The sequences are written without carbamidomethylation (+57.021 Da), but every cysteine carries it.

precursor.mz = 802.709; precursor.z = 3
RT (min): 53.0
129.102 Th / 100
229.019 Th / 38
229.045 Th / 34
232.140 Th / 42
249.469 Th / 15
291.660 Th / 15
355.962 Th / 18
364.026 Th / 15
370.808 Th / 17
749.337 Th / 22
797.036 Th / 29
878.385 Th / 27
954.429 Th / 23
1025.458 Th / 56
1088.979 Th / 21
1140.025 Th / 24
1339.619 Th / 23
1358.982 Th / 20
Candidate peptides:
  KTTQFSCTLGEKFEETTADGR	probable, 90%
Formula: C101H160N28O38S
Explained intensity: 45%
Cleavages seen: 7 of 20
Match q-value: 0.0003
Source protein: Fatty acid-binding protein 5 (FABP5, Q01469)
Position in protein: 61-81
Species: Homo sapiens
Neutral mass: 2405.105 Da
Identified fragments:
y2: 232.140
y7: 749.337
parent-17^3: 797.036
y8: 878.385
b8: 954.429
y9: 1025.458
y19^2: 1088.979
y12: 1339.619

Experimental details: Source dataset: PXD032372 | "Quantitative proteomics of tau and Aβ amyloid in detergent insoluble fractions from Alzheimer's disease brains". The sample is from Homo sapiens. The proteins were cleaved with Lys-N. Mass spectrometer: Orbitrap Eclipse. Fragmentation method: HCD.